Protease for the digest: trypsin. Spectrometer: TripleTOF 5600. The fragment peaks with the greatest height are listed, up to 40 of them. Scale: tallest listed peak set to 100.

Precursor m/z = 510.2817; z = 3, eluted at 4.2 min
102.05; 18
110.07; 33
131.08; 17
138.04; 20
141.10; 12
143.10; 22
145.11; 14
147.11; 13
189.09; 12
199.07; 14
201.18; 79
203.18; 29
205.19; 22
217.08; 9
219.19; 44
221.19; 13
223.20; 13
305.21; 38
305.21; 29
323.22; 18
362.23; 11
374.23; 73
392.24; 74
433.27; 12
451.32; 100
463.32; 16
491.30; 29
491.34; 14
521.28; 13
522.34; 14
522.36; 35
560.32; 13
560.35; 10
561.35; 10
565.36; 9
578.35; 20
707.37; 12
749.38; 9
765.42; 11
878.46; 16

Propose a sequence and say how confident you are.
  (itraq8)-SVSEGNEAK(itraq8) (high)

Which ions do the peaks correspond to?
102.05	Imm-E
392.24	b1
451.32	y1
463.32	a2
491.30	b2
522.36	y2
578.35	b3
878.46	b6

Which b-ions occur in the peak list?
b1, b2, b3 and b6.

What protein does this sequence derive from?
Subtilisin-like protease (Ahy_B04g073491, A0A444ZQU9), residues 447 to 455 (not unique: other genes encoding it, 1).

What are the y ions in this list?
y1 and y2.

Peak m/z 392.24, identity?
The ion observed at m/z 392.24 is b1. It represents the first residue (S), charge 1+.